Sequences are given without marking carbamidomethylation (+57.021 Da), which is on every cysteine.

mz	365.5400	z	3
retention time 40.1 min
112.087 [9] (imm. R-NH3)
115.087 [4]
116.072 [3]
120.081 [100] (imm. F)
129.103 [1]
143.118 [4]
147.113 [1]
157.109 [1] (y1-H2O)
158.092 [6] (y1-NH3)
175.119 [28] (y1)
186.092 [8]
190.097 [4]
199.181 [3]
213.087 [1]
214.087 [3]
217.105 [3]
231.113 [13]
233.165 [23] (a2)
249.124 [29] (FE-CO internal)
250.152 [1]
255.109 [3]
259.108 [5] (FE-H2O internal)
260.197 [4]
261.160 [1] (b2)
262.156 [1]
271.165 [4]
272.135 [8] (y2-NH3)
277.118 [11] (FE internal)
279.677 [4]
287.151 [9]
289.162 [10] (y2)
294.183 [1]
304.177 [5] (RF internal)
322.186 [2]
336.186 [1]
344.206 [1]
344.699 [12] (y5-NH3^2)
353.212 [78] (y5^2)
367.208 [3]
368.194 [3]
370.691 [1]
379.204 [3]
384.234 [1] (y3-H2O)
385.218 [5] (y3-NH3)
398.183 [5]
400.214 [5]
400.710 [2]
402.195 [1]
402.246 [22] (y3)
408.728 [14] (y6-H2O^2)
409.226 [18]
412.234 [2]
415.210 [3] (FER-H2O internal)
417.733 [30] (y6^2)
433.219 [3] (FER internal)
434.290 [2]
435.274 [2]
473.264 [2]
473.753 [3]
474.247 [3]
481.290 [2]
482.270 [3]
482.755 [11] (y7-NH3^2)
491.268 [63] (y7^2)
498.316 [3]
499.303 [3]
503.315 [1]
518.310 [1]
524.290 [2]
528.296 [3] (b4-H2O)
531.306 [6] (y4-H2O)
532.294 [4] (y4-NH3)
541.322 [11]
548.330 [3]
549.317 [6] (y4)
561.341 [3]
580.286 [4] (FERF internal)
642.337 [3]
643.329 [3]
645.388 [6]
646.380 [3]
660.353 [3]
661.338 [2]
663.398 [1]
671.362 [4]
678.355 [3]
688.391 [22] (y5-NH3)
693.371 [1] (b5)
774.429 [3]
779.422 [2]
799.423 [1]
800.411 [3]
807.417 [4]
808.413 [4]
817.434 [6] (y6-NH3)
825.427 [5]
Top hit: LFERFLNR 90%
Mods: none | Calculated monoisotopic mass: 1093.6033 Da | Precursor mass error: -4.6 ppm | Matched intensity: 71%

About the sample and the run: This sample is of Homo sapiens origin. Fragmentation | HCD.